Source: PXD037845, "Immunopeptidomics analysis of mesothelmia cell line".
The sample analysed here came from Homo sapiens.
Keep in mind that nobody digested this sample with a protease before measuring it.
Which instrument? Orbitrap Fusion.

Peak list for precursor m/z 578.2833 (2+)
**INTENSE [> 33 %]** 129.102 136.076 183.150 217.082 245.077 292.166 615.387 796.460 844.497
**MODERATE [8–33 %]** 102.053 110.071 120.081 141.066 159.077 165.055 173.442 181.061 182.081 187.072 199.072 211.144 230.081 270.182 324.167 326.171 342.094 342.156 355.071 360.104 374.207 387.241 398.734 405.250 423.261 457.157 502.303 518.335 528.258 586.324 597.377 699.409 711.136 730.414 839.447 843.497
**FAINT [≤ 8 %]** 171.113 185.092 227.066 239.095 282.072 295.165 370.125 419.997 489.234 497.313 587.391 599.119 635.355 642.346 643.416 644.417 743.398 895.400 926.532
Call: DEDPIYKLY (prob. 0.99)
Chemical formula: C54H78N10O18
Theoretical neutral mass: 1154.5496 Da
Error: +2.2 ppm
Bond coverage: 7 of 8
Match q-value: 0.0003
Protein: DNA repair-scaffolding protein (SPIDR, Q14159)
Observed mass: 1154.552 Da
Residues the ladder does not order: D1-E2
Assignments:
136.076	imm(Y)
182.081	y1
217.082	a2
227.066	b2-H2O
245.077	b2
295.165	y2
326.171	internal-DPI
342.094	b3-H2O
360.104	b3
374.207	internal-PIY
398.734	y6²⁺
405.250	y3-H2O
423.261	y3
457.157	b4
489.234	internal-DPIY
502.303	internal-PIYK
518.335	internal-IYKL
586.324	y4
615.387	internal-PIYKL
699.409	y5
796.460	y6